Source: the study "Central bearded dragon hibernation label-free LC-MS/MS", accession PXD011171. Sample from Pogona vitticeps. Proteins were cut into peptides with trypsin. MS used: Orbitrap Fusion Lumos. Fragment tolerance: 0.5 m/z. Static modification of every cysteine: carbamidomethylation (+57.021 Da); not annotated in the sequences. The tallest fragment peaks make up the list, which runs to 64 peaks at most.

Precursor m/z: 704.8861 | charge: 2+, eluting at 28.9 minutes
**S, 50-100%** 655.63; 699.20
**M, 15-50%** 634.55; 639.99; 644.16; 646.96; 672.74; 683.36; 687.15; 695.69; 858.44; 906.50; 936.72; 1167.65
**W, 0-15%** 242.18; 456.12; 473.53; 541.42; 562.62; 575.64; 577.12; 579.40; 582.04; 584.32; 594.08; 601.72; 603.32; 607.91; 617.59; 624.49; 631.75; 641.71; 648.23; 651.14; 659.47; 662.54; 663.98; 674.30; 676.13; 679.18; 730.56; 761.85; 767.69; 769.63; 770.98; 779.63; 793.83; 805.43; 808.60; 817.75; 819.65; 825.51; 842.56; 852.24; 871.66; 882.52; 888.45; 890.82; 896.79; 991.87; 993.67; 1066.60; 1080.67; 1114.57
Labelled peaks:
242.18  b2
473.53  y4
575.64  y11-18(2+)
584.32  y11(2+) or y5-17
601.72  y5
695.69  precursor-18(2+)
808.60  b8
906.50  y8
936.72  b9
993.67  y9
1080.67  y10
1167.65  y11
Peptide: IQSSSPAHKNLAR (prob. 99%)
Molecular formula: C59H101N21O19; Calculated mass: 1407.7583 Da; Bonds covered: 6 of 12; From protein: Zinc finger C2HC domain-containing protein 1A (ZC2HC1A, A0ABM5GBY0); Location: 210-222; Organism: Pogona vitticeps; Observed mass: 1407.758 Da